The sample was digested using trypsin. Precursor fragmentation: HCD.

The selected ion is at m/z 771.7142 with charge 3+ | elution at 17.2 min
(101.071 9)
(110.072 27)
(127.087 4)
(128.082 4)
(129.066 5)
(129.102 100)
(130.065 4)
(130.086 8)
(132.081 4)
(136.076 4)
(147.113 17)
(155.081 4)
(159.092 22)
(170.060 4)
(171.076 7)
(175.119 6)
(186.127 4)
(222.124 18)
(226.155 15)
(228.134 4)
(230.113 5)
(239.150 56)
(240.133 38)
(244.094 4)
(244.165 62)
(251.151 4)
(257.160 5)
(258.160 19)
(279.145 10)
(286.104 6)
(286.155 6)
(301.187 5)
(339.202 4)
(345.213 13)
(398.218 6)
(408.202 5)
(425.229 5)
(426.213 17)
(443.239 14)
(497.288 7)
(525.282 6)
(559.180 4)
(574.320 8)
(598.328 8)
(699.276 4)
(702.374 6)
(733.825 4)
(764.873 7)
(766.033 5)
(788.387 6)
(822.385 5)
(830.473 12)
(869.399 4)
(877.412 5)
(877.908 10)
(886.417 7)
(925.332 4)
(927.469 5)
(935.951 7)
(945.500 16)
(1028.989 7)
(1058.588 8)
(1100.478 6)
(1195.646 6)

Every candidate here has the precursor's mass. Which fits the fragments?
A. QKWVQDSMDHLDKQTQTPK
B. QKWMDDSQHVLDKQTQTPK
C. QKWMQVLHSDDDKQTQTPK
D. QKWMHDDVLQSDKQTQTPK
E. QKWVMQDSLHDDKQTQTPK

Answer A: QKWVQDSMDHLDKQTQTPK.

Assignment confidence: confident
Annotated peaks: 129.102 y1-H2O+, 244.165 y2+, 239.150 b2-H2O+, 240.133 b2-NH3+, 110.072 immonium H, 159.092 immonium W, 258.160 int. WV-CO, 222.124 b3++, 147.113 y1+, 426.213 b3-NH3+, 945.500 y8+, 226.155 y2-H2O+, 443.239 b3+, 345.213 y3+, 830.473 y7+, 877.908 y15-NH3++, 101.071 a1+, 1058.588 y9+, 598.328 y10++, 130.086 y1-NH3+, 574.320 y5+, 764.873 y13++, 935.951 y16++, 1028.989 y17++, 886.417 y15++, 525.282 b4-NH3+, 702.374 y6+, 1195.646 y10+, 286.155 int. WV, 1100.478 b9-H2O+, 257.160 b2+, 822.385 y14++, 877.412 y15-H2O++, 230.113 int. QT, 425.229 b3-H2O+, 766.033 precursor-NH3+++, 244.094 int. QD, 228.134 y4-H2O++, 733.825 b12-NH3++, 251.151 int. HL